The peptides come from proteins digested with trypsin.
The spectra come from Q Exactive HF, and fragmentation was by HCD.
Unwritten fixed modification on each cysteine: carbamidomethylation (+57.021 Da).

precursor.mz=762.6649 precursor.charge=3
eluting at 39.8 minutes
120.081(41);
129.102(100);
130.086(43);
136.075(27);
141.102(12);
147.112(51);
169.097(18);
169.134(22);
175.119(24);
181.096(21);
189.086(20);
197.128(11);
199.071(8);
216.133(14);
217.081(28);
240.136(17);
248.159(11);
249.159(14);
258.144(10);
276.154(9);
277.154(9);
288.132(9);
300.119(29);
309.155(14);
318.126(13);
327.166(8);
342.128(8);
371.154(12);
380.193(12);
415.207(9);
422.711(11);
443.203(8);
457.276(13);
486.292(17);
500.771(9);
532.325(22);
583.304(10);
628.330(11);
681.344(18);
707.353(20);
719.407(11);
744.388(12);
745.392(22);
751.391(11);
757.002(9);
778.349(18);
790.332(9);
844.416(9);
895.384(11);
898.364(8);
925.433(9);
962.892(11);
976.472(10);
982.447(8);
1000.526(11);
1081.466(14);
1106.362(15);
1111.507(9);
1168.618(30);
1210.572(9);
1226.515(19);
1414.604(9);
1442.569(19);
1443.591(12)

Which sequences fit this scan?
{"LMDRFDFGEDSEHSEESKK": "very strong"}

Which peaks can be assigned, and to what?
y1-H2O (129.102) | y1 (147.112) | y1-NH3 (130.086) | imm F (120.081) | y6 (707.353) | b10 (1226.515) | b12 (1442.569) | b6 (778.349) | b16(2+) (962.892) | y7(2+) (422.711) | y7 (844.416) | p-NH3(3+) (757.002) | b9 (1111.507) | a12 (1414.604) | b7 (925.433) | b13(2+) (790.332) | b15(2+) (898.364) | b8 (982.447)

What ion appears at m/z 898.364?
m/z 898.364 is due to b15(2+), that is, the first 15 residues (LMDRFDFGEDSEHSE), charge 2+.

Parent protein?
SR-related and CTD-associated factor 8 (Scaf8, Q6DID3), residues 263 to 281.

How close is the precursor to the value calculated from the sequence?
That is an error of -7.8 ppm, since the calculated m/z is 762.6708.